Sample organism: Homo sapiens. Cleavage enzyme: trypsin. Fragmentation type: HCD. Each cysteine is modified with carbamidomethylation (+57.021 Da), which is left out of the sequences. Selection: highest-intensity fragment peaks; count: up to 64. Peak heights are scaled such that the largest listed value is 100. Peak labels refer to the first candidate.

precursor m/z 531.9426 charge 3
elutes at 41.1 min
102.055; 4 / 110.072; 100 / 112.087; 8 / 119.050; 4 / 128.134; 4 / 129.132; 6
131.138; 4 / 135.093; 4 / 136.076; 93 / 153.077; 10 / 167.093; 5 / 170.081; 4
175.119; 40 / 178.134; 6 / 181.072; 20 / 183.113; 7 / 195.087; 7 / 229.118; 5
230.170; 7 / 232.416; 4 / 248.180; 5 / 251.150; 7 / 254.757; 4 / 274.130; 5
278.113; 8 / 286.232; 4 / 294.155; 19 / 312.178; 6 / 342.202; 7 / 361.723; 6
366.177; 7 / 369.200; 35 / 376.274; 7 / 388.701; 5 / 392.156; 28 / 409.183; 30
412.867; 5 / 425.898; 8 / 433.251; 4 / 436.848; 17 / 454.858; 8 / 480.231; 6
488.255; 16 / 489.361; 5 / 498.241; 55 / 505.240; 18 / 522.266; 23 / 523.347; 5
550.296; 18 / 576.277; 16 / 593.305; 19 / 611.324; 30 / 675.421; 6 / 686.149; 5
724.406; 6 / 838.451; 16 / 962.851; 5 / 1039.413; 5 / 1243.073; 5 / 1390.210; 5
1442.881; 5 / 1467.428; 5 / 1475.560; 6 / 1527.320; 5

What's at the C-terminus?
It is arginine (R).

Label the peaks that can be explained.
Imm-E: 102.055
Imm-H: 110.072
Imm-R-NH3: 112.087
Imm-Y: 136.076
a1: 153.077
int GH-CO: 167.093
y1: 175.119
b1: 181.072
int GH: 195.087
int LD: 229.118
int YN: 278.113
b2: 294.155
y2: 312.178
int LDL: 342.202
y3: 369.200
b3: 409.183
y4-H2O: 480.231
y4: 498.241
b4: 522.266
b5: 593.305
y5: 611.324
y6: 724.406
y7: 838.451

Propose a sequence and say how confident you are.
1. (+43.01)-HLDLAYNLLEGHR	99%